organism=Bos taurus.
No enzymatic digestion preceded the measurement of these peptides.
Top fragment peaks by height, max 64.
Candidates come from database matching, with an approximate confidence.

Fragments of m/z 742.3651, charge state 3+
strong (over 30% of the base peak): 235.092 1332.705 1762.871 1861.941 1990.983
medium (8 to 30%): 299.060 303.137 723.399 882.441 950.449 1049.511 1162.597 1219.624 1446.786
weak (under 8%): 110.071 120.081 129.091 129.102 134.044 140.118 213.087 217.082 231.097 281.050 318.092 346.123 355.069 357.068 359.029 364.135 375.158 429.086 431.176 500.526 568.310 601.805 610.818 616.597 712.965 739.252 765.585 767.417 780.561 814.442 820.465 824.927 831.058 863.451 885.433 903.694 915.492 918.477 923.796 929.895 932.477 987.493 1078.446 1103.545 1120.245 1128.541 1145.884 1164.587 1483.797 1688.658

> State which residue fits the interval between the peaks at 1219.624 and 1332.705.
The residue matching the gap of 113.081 is leucine or isoleucine (L/I), residue mass 113.084.

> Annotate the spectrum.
{"134.044": "y(1)+", "235.092": "y(2)+", "364.135": "y(3)+", "950.449": "b(8)+", "1049.511": "b(9)+", "1162.597": "b(10)+", "1219.624": "b(11)+", "1332.705": "b(12)+", "723.399": "b(13)++", "1762.871": "b(16)+", "1861.941": "b(17)+", "1990.983": "b(18)+", "217.082": "y(2)-H2O+", "346.123": "y(3)-H2O+", "601.805": "b(11)-NH3++", "213.087": "ET-H2O internal", "231.097": "ET internal", "318.092": "SDD internal", "431.176": "LSDD internal", "110.071": "imm H"}

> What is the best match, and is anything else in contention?
MPNKHNVEVLGILSDDVETD
Estimated probability: 99%

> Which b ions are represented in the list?
b8, b9, b10, b11, b12, b13, b16, b17 and b18.